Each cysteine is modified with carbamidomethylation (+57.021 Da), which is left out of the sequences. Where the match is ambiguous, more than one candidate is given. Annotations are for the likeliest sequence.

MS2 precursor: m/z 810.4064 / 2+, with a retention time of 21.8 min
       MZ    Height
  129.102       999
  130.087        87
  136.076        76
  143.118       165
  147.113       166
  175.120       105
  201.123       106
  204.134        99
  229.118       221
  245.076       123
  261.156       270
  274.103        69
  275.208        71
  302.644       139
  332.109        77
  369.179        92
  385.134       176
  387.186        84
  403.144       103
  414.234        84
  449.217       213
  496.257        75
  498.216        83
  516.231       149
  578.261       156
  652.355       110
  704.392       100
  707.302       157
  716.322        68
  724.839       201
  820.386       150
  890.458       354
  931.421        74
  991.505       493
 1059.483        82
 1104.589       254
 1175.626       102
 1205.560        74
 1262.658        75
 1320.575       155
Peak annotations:
y(1)-H2O	129.102
y(1)-NH3	130.087
y(1)	147.113
a(2)	201.123
b(2)	229.118
internal GES	274.103
y(2)	275.208
internal DES	332.109
internal DESA	403.144
y(9)(2+)	496.257
b(5)-H2O	498.216
b(5)	516.231
y(6)	704.392
y(8)	890.458
y(9)	991.505
y(10)	1104.589
y(11)	1175.626
y(12)	1262.658
Top hit: IDESALTGESDQVKK
Assignment confidence: secure
Modified residues: none; Error: -4.2 ppm; Explained intensity: 56%; Bonds covered: 9 of 14; Protein: Calcium-transporting ATPase (EmuJ_001191500, A0A068XUQ1); Residues: 221-235; Organism: Echinococcus multilocularis; Precursor neutral mass: 1618.798 Da; Order taken from the database: I1-D2, G8-E9, S10-V13

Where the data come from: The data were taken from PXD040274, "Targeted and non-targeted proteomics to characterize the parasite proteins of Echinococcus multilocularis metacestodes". The origin of the sample is Echinococcus multilocularis. Enzymatic digestion was performed using trypsin. Ion dissociation was performed by HCD.